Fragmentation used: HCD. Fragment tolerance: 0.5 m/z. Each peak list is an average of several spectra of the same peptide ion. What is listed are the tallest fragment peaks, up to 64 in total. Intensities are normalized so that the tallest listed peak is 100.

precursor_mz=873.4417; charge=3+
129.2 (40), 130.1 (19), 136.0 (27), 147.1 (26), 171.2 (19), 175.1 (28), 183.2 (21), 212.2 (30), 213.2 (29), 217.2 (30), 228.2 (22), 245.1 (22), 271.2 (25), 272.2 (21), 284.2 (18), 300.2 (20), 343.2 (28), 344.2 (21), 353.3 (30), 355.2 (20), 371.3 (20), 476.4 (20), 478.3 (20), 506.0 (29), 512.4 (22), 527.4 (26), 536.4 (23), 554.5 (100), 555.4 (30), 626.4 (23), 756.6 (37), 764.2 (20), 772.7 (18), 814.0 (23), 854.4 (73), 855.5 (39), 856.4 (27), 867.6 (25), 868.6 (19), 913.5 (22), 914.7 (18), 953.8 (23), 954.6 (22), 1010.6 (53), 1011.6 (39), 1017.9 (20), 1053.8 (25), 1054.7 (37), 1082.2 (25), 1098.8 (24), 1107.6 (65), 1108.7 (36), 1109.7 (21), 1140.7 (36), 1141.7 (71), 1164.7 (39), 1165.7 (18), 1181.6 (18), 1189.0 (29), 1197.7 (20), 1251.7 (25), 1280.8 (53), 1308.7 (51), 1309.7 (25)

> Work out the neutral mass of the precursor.
First m/z − 1.00728, then × 3: 2617.303 Da.

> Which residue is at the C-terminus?
Lysine, written K.

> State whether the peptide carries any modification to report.
No, none to report.

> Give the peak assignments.
129.2	y1-H2O
147.1	y1
271.2	b3
476.4	b9 2+
478.3	y4
506.0	y9 2+
512.4	b5
554.5	y10 2+
626.4	y12 2+ or b6-NH3
756.6	b15 2+
854.4	b8
855.5	b8 isotope
856.4	y7
867.6	precursor-H2O 3+
913.5	y8
1010.6	y9
1011.6	y9 isotope
1107.6	y10
1108.7	y10 isotope
1164.7	y11
1165.7	y11 isotope
1197.7	b11
1251.7	y12
1308.7	y13
1309.7	y13 isotope

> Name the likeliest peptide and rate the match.
1) VNGLQMPNPFVIGSGPPGTNYTVMK | 99%

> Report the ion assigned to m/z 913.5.
The ion y8 accounts for m/z 913.5: the last 8 residues (GTNYTVMK), charge 1+.

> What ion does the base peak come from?
What appears at m/z 554.5 is y10 2+, namely the last 10 residues (PPGTNYTVMK), charge 2+.

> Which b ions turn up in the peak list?
b3, b5, b8, b9, b11 and b15.